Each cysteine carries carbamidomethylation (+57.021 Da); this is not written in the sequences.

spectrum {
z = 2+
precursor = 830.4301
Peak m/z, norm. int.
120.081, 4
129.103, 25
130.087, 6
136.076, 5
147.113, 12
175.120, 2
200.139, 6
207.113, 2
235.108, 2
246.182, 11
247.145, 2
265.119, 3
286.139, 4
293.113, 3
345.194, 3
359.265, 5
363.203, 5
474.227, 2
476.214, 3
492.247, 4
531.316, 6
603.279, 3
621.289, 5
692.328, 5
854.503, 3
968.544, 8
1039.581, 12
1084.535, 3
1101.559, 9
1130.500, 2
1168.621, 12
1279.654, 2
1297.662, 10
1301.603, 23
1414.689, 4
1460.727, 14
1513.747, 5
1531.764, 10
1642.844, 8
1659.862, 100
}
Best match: KAYEEAND(-h2o)LLGDIVK
Match probability: 85%
Lower-ranked matches: something unlisted (15%)
Elemental formula: C74H118N18O25
Calculated monoisotopic mass: 1658.8516 Da
Precursor mass error: -3.6 ppm
Bonds covered: 11 of 14
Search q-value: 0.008
Residues whose order the peaks leave open: D8-L10, G11-D12
What each peak is:
precursor 1659.862
y(1)-H2O 129.103
b(12) 1301.603
y(13) 1460.727
y(10) 1039.581
y(1) 147.113
y(11) 1168.621
y(2) 246.182
y(14) 1531.764
y(12) 1297.662
y(9) 968.544
y(5) 531.316
y(1)-NH3 130.087
b(2) 200.139
b(14) 1513.747
y(3) 359.265
b(5) 621.289
b(3) 363.203
b(6) 692.328
immonium Y 136.076
b(4) 492.247
b(13) 1414.689
LGD internal 286.139
YE internal 293.113
y(8) 854.503
b(3)-H2O 345.194
YE-CO internal 265.119
b(5)-H2O 603.279
AY internal 235.108
y(12)-H2O 1279.654
AY-CO internal 207.113

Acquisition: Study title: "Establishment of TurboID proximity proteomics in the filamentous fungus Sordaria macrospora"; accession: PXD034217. Source species: Sordaria macrospora. The sample: material: mycelium; medium: Sordaria Westergaard's medium with 50 nM biotin and 40 mg/L arginine; time: 4 days growth; treatment: biotin boost 10 µM, 30 min; extract: biotin affinity purification (Strep-Tactin). The digestion used trypsin. Instrument: Q Exactive HF. Processing: isotope clusters collapsed and converted to charge 1; other peaks left as measured.